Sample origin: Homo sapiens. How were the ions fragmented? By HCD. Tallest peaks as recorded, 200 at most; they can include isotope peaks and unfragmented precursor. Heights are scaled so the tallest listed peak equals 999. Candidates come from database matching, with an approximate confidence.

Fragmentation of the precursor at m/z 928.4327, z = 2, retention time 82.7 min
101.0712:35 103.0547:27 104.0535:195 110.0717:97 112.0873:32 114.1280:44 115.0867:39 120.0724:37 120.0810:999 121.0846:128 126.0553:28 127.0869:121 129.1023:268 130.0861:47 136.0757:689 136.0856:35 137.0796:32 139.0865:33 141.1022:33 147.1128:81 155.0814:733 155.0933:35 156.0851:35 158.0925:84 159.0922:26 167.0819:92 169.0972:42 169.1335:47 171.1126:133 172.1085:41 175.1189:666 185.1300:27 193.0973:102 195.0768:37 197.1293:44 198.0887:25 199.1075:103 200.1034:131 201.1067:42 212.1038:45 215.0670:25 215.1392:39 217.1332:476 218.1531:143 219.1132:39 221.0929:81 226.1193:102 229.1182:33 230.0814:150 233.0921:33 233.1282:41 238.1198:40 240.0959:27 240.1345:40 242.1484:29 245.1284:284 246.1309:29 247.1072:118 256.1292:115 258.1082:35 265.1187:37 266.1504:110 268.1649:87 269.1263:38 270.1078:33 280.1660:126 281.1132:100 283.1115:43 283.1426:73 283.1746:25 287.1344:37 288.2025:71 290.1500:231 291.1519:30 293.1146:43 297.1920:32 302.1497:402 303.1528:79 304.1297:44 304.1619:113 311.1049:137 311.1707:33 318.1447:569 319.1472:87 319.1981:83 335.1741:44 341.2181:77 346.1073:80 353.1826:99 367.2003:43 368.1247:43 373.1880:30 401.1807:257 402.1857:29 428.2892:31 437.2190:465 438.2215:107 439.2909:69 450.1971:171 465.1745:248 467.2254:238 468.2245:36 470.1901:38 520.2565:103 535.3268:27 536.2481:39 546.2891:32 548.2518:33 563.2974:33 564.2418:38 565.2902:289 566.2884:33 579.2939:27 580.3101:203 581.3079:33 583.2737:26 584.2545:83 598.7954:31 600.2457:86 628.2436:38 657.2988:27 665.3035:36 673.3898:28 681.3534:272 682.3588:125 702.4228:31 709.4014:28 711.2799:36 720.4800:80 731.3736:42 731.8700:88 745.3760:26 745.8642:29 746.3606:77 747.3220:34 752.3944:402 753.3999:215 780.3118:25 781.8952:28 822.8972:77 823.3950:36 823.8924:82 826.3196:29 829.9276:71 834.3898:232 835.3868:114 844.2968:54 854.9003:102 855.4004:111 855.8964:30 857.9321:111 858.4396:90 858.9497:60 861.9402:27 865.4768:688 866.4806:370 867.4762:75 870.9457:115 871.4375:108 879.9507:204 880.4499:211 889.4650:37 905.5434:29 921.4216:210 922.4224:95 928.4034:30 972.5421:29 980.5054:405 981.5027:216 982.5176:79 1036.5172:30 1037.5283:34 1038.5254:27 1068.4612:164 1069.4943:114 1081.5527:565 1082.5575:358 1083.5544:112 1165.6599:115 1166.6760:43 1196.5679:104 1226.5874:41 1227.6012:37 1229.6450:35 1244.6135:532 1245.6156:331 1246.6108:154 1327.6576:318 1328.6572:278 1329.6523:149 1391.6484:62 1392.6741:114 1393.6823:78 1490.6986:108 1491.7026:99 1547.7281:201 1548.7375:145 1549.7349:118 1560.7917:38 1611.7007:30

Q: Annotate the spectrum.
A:
| m/z | ion |
|---|---|
| 120.0810 | immonium F |
| 155.0814 | int. PG |
| 136.0757 | immonium Y |
| 865.4768 | y7 |
| 175.1189 | y1 |
| 318.1447 | int. PGY |
| 1081.5527 | y9 |
| 1244.6135 | y10 |
| 217.1332 | a2 |
| 980.5054 | y8 |
| 752.3944 | y6 |
| 302.1497 | b3 |
| 866.4806 | y7 iso1 |
| 1082.5575 | y9 iso1 |
| 1245.6156 | y10 iso1 |
| 1327.6576 | y11-CH4SO |
| 245.1284 | b2 |
| 1328.6572 | y11-CH4SO iso1 |
| 681.3534 | y5 |
| 467.2254 | y3 |
| 981.5027 | y8 iso1 |
| 753.3999 | y6 iso1 |
| 580.3101 | y4 |
| 1547.7281 | y13-CH4SO |
| 104.0535 | immonium M |
| 450.1971 | y3-NH3 |
| 1246.6108 | y10 iso2 |
| 1329.6523 | y11-CH4SO iso2 |
| 1548.7375 | y13-CH4SO iso1 |
| 311.1049 | int. YM[Oxidation] |
| 121.0846 | immonium F iso1 |
| 682.3588 | y5 iso1 |
| 127.0869 | int. PG-CO |
| 247.1072 | int. YT-H2O |
| 1549.7349 | y13-CH4SO iso2 |
| 304.1619 | y2 |
| 1083.5544 | y9 iso2 |
| 855.4004 | y14 2+ iso1 |
| 854.9003 | y14 2+ |
| 193.0973 | int. GY-CO |
| 319.1472 | int. PGY iso1 |
| 158.0925 | y1-NH3 |
| 221.0929 | int. GY |
| 303.1528 | b3 iso1 |
| 822.8972 | y14-CH4SO 2+ |
| 867.4762 | y7 iso2 |
| 1391.6484 | y11 |
| 197.1293 | int. TI-H2O |
| 283.1115 | int. YM[Oxidation]-CO |
| 368.1247 | int. GYM[Oxidation] |
| 293.1146 | int. YE |
| 215.1392 | int. TI |
| 628.2436 | int. PGYM[Oxidation]Y |
| 287.1344 | y2-NH3 |
| 265.1187 | int. YT |
| 823.3950 | y14-CH4SO 2+ iso1 |
| 468.2245 | y3 iso1 |
| 156.0851 | int. PG iso1 |
| 581.3079 | y4 iso1 |
| 229.1182 | int. DL |
| 548.2518 | b5-CH4SO |
| 112.0873 | immonium R-NH3 |
| 137.0796 | immonium Y iso1 |
| 855.8964 | y14 2+ iso2 |
| 246.1309 | b2 iso1 |
| 185.1300 | int. LA |

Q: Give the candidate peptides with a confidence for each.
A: FPGYM[Oxidation]YTDLATIYER
Estimated probability: 99%
Runners-up: none

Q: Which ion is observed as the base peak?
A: The annotation at m/z 120.0810 is immonium F, which stands for the immonium ion of phenylalanine.

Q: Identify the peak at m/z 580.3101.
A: m/z: 580.3101 | Ion: y4 | Description: the last 4 residues (IYER), charge 1+